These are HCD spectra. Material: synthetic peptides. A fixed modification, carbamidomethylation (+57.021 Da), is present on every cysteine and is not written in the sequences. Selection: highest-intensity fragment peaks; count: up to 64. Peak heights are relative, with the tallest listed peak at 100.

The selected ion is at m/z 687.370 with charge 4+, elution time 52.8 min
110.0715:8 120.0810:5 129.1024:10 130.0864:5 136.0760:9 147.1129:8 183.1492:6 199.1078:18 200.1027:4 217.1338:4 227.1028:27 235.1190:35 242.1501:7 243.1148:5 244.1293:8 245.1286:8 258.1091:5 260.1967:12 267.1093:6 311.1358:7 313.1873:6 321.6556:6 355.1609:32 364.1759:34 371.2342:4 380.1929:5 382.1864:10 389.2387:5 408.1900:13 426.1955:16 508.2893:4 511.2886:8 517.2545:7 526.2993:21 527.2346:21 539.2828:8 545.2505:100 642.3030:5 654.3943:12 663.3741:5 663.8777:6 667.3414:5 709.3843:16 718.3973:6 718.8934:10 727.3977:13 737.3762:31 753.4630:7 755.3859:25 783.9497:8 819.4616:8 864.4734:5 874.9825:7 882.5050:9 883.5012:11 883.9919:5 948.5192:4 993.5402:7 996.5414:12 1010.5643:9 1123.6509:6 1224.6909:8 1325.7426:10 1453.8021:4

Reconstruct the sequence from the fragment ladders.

Neutral precursor mass: 2745.451 Da, from m/z 687.370 at charge 4+.

The y series is read from the C-terminus and starts from water plus a proton (19.018):
y1 147.1129: +128.0951 = K
y2 260.1967: +113.0838 = L/I
y3 389.2387: +129.0420 = E
y4 526.2993: +137.0606 = H
y5 654.3943: +128.0950 = K
y6 753.4630: +99.0687 = V
y7 882.5050: +129.0420 = E
y8 1010.5643: +128.0593 = Q
y9 1123.6509: +113.0866 = L/I
y10 1224.6909: +101.0400 = T
y11 1325.7426: +101.0517 = T
y12 1453.8021: +128.0595 = Q
The gap from the last y ion to the whole peptide (MH+) is 1292.66, which corresponds to a stretch of undetermined residues

b series, read from the N-terminus, starting from a proton (1.007):
b2 235.1190: +234.1117 = a gap that fits A + Y, or F + S, or H + P (order open)
b3 382.1864: +147.0674 = F
b4 545.2505: +163.0641 = Y
b5 642.3030: +97.0525 = P
b6 755.3859: +113.0829 = L/I

Joining the ladders at b 755.3859 and y 1453.8021: 538.28 = a stretch of undetermined residues

Putting the steps together: <gap 234.1117>FYPL<gap 538.28>QTTLQEVKHELK. This is not a full sequence. Read L as L or I.

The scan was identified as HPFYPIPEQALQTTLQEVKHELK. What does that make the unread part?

234.1117 = HP (calculated 234.112)
538.28 = PEQAL (calculated 538.275)
Calculated mass 2745.449 Da; observed 2745.451 Da.

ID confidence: firm, 99%
Annotated peaks:
545.2505 b4
235.1190 b2
364.1759 b3-H2O
355.1609 int PEQ
737.3762 b6-H2O
227.1028 int PE
755.3859 b6
527.2346 b4-H2O
526.2993 y4
199.1078 int PE-CO
426.1955 int PEQA
727.3977 y12²⁺
408.1900 int PFY
654.3943 y5
996.5414 y17²⁺
260.1967 y2
883.5012 y15²⁺
129.1024 y1-H2O
718.8934 y12-NH3²⁺
1325.7426 y11
382.1864 b3
136.0760 imm. Y
882.5050 y7
1010.5643 y8
110.0715 imm. H
245.1286 int PF
539.2828 int PEQAL
147.1129 y1
1224.6909 y10
819.4616 y14²⁺
783.9497 y13²⁺
753.4630 y6
993.5402 y8-NH3
242.1501 int LQ
874.9825 y15-NH3²⁺
517.2545 a4
321.6556 b5²⁺
1123.6509 y9
313.1873 int QAL
663.8777 y11²⁺ iso1
718.3973 y12-H2O²⁺
267.1093 int HE
642.3030 b5
663.3741 y11²⁺
667.3414 int PEQALQ
380.1929 int HEL
120.0810 imm. F
258.1091 int EQ
389.2387 y3
130.0864 y1-NH3
217.1338 int PF-CO
508.2893 y4-H2O
1453.8021 y12
200.1027 int QA